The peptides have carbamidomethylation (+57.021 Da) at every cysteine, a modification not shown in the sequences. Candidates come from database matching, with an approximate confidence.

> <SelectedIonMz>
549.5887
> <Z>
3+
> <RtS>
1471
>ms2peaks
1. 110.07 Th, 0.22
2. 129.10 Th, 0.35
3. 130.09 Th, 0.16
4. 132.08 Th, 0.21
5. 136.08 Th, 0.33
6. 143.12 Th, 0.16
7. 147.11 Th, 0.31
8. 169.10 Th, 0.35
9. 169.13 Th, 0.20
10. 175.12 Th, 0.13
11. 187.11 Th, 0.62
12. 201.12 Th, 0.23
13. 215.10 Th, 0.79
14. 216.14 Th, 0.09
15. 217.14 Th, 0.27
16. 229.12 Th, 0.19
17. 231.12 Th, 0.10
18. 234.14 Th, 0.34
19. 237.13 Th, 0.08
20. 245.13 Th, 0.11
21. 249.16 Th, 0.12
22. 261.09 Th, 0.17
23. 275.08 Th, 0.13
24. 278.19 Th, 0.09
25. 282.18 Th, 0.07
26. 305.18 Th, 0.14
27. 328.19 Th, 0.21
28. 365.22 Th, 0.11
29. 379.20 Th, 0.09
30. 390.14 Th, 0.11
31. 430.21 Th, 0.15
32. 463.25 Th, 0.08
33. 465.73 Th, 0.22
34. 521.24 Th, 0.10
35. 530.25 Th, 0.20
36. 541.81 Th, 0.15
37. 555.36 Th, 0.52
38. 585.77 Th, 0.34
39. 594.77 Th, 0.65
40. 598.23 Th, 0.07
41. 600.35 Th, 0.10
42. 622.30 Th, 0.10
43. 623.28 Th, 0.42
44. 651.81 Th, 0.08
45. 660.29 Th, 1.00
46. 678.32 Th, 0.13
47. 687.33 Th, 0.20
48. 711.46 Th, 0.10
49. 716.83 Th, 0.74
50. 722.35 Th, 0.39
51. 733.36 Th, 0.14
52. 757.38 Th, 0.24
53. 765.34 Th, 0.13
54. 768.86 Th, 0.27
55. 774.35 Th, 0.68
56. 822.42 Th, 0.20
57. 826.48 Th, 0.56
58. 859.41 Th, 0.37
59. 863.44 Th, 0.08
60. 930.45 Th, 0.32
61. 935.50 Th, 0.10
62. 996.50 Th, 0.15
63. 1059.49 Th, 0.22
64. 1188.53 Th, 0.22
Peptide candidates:
1. VDLMEEAHVCSAASK (confidence 99%)
Mods: only the fixed ones
Matched intensity: 67%
Bond coverage: 13 of 14
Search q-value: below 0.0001
Order not shown by the fragments: S11-A12
Peak labels: 660.29: y12^2, 215.10: b2, 716.83: y13^2, 774.35: y14^2, 594.77: y11^2, 187.11: a2, 623.28: y6, 722.35: y7, 859.41: y8, 129.10: y1-H2O, 585.77: y11-H2O^2, 234.14: y2, 930.45: y9, 147.11: y1, 217.14: internal LM-CO, 201.12: internal DL-CO, 465.73: y9^2, 1188.53: y11, 1059.49: y10, 110.07: imm H, 328.19: b3, 530.25: y10^2, 229.12: internal DL, 261.09: internal ME, 130.09: y1-NH3, 430.21: y8^2, 305.18: y3, 765.34: y14-H2O^2, 390.14: internal MEE, 245.13: internal LM, 521.24: y10-H2O^2, 216.14: y2-H2O, 463.25: y5, 237.13: internal HV

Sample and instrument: This one is from Scophthalmus maximus. Experimental condition: material: liver lipid droplets; time: 48 hours post-injection; treatment: PBS injection (control). For digestion, trypsin was used. Acquisition details: instrument Q Exactive HF, fragmentation HCD.